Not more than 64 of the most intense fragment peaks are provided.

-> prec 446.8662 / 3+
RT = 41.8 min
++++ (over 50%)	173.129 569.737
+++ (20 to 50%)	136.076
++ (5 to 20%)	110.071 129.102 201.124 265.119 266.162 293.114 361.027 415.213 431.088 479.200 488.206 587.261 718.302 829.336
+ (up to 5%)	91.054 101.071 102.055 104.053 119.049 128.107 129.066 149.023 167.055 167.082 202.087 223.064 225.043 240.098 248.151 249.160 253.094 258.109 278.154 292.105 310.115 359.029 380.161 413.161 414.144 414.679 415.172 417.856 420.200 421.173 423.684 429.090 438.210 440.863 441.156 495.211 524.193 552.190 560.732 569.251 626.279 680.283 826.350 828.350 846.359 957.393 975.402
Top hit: SLYEQMGDHKM
Match confidence: 99%
Close rivals: nothing close
Formula: C56H87N15O19S2
Monoisotopic mass: 1337.5744 Da
Error: +1.8 ppm
Explained intensity: 84%
Bond coverage: 8 of 10
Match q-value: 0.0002
Observed mass: 1337.577 Da
Order taken from the database: G7-D8, K10-M11
Identified fragments: 278.154 y(2); 415.213 y(3); 587.261 y(5); 718.302 y(6); 846.359 y(7); 423.684 y(7)++; 975.402 y(8); 488.206 y(8)++; 569.737 y(9)++; 380.161 y(9)+++; 626.279 y(10)++; 417.856 y(10)+++; 201.124 b(2); 569.251 y(5)-H2O; 828.350 y(7)-H2O; 829.336 y(7)-NH3; 414.679 y(7)-H2O++; 415.172 y(7)-NH3++; 957.393 y(8)-H2O; 479.200 y(8)-H2O++; 560.732 y(9)-H2O++; 173.129 a(2); 440.863 p-H2O+++; 240.098 internal-EQ-H2O; 253.094 internal-DH; 258.109 internal-EQ; 265.119 internal-YE-CO; 266.162 internal-HK; 293.114 internal-YE; 310.115 internal-GDH; 421.173 internal-YEQ; 438.210 internal-GDHK; 441.156 internal-MGDH; 101.071 imm. Q; 102.055 imm. E; 104.053 imm. M; 110.071 imm. H; 136.076 imm. Y

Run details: Taxonomy: Homo sapiens. Sample conditions: run type: fraction series; strain: SK-N-MC expressing HLA-A*02:01; material: cells; health: Ewing sarcoma; treatment: interferon gamma; dose: 100 IU/mL; time: 24 h; extract: HLA class I peptides (bb7.2 immunoprecipitation); fraction: 6. Protease: none. Mass spectrometer: Orbitrap Fusion. Fragmentation method: HCD.